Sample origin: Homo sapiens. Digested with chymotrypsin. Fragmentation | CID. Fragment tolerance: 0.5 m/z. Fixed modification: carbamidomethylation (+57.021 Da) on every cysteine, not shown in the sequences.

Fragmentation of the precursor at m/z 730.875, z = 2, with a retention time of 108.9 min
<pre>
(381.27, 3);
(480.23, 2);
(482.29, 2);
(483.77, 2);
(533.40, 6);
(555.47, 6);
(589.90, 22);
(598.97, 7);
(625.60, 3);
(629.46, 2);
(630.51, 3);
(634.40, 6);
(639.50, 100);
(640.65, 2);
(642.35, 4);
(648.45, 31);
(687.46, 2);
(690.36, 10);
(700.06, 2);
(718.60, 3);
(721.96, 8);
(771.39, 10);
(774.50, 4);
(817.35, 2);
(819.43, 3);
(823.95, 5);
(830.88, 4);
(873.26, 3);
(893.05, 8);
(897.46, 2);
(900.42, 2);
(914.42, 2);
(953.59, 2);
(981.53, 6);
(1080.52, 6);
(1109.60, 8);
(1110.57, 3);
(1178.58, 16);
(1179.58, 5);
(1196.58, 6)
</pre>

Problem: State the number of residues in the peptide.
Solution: The peptide has 13 residues.

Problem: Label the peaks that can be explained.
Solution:
y4	480.23
y6	690.36
y7	819.43
y9	1080.52
b4	381.27
b5	482.29
b6	642.35
b7	771.39
b9	981.53
b10	1109.60
b11	1196.58
b11-H2O	1178.58
a9	953.59
prec-H2O^2	721.96
b10+i	1110.57

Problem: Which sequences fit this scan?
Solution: LVPATCEPIQSVF (almost certain, 99%)

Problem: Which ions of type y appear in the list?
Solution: y4, y6, y7 and y9.

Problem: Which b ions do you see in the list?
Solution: b4, b5, b6, b7, b9, b10 and b11.

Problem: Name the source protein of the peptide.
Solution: Vitronectin (VTN, P04004), residues 425 to 437.

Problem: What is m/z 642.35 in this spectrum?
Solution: The peak at m/z 642.35 belongs to b6, i.e. the first 6 residues (LVPATC), charge 1+.